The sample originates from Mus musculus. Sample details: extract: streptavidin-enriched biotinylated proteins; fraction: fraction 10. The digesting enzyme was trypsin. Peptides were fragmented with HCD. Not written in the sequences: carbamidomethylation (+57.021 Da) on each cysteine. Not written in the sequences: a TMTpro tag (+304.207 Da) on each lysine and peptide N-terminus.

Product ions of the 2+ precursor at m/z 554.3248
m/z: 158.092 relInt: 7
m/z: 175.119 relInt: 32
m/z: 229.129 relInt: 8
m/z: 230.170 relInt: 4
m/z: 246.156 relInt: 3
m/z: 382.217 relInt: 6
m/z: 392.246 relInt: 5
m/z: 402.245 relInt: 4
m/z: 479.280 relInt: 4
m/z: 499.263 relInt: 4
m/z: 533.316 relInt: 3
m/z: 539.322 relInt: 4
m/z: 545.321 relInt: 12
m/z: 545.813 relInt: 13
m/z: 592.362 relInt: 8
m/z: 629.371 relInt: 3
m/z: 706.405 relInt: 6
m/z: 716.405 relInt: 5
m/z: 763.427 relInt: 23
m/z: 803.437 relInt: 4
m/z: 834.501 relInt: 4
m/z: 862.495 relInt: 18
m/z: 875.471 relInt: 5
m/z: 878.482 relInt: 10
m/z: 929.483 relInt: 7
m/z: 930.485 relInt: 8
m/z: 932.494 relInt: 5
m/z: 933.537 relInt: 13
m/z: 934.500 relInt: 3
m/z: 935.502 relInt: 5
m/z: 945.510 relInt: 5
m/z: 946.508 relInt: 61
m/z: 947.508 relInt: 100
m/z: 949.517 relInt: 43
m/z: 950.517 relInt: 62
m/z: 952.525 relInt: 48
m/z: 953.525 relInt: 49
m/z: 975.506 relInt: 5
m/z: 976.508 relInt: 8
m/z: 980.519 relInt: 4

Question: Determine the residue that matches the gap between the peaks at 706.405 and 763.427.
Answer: The distance between the peaks is 57.022, which fits the residue mass of glycine (G), 57.021.

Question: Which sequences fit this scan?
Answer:
* SSINGVAR - confident, 99%

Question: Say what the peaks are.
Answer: 158.092 y1-NH3 | 175.119 y1 | 229.129 y2-NH3 | 246.156 y2 | 392.246 b1 | 402.245 y4 | 479.280 b2 | 499.263 y5-NH3 | 545.321 parent-H2O++ | 545.813 parent-NH3++ | 592.362 b3 | 629.371 y6 | 706.405 b4 | 716.405 y7 | 763.427 b5 | 834.501 a6 | 862.495 b6 | 933.537 b7

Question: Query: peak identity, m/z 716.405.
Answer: The m/z 716.405 peak is y7, meaning the last 7 residues (SINGVAR), charge 1+.

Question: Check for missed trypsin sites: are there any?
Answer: The peptide contains none.

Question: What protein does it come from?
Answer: Methylcrotonoyl-CoA carboxylase subunit alpha, mitochondrial (Mccc1, Q99MR8), residues 596 to 603.